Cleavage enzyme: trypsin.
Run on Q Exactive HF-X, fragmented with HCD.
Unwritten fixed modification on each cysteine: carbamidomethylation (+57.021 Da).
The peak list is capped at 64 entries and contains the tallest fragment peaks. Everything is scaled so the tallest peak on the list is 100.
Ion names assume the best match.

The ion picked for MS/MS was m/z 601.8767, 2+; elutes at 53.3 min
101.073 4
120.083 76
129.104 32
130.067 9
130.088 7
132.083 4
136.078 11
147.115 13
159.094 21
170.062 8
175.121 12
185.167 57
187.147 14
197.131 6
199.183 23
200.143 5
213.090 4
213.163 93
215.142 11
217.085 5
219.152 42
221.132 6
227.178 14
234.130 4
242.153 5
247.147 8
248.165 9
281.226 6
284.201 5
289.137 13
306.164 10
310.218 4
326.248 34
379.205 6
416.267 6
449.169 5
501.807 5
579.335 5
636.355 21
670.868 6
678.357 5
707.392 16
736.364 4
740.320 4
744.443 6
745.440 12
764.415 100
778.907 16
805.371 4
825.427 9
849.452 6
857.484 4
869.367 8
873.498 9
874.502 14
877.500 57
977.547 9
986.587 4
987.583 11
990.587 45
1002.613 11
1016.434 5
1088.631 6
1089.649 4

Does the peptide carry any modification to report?
The answer is no.

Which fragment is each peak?
- 175.121: y1 +R
- 416.267: y4 +AGL
- 579.335: y5 +Y
- 636.355: y6 +G
- 707.392: y7 +A
- 764.415: y8 +G
- 877.500: y9 +L
- 990.587: y10 +I
- 1089.649: y11 +V
- 213.163: b2 +IV
- 326.248: b3 +I
- 185.167: a2
- 199.183: int. IL-CO
- 227.178: int. IL
- 242.153: int. LGA
- 284.201: int. ILG
- 136.078: Imm-Y

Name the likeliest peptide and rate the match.
IVILGAGYAGLR (very high, 99%)
Further peaks fit a co-eluting peptide: FVTDYSIKIEEVMTK, charge 3, m/z 601.66; its peaks: y1 147.115, b2 247.147, y2 248.165, y3 379.205, y6 736.364, y7 849.452, y8 977.547